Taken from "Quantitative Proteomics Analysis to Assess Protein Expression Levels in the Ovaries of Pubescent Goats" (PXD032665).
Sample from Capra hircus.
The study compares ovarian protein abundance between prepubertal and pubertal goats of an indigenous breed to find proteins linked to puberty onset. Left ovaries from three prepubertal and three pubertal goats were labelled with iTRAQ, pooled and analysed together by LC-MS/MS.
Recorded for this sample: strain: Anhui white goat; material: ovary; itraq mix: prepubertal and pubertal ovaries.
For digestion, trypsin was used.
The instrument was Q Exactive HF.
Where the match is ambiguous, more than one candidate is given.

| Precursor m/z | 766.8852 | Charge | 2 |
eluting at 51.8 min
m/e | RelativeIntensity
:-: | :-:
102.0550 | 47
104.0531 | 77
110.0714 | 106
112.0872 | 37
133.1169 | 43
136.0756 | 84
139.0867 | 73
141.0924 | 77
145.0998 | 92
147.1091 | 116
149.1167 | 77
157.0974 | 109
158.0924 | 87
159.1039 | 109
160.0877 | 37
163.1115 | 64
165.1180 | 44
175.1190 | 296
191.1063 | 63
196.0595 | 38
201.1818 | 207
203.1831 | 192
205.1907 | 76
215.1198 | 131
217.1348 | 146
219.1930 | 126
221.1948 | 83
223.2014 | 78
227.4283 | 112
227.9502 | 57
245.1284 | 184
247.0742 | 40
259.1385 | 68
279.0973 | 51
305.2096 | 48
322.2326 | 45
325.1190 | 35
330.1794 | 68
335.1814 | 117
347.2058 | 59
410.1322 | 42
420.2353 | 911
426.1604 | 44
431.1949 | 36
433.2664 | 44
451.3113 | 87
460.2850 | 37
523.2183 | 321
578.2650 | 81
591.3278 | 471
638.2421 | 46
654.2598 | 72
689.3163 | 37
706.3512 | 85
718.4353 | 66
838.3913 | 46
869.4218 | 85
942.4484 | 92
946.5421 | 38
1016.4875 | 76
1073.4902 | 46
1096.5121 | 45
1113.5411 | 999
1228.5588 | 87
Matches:
1. (itraq8)-DPFYDMLATR, 99%
Mods: an iTRAQ 8-plex tag on the N-terminus; Formula: C62[13C]7H105N16[15N]O20S; Precursor error: -5.8 ppm; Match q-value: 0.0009; Protein: Cytohesin 3 (CYTH3, A0A452G0I9); Protein positions: 384-393; Observed mass: 1531.756 Da; Residues whose order the peaks leave open: A8-T9
Fragment ions:
- 175.1190: y1
- 347.2058: y3
- 460.2850: y4
- 591.3278: y5
- 706.3512: y6
- 869.4218: y7
- 1016.4875: y8
- 1113.5411: y9
- 420.2353: b1
- 942.4484: b5
- 1073.4902: b6
- 158.0924: y1-NH3
- 259.1385: y2-NH3
- 330.1794: y3-NH3
- 1096.5121: y9-NH3
- 217.1348: PF-CO internal
- 245.1284: PF internal
- 247.0742: DM internal
- 279.0973: YD internal
- 431.1949: DMLA internal
- 523.2183: PFYD internal
- 654.2598: PFYDM internal
- 104.0531: immonium M
- 112.0872: immonium R-NH3
- 136.0756: immonium Y
- 305.2096: cleaved tag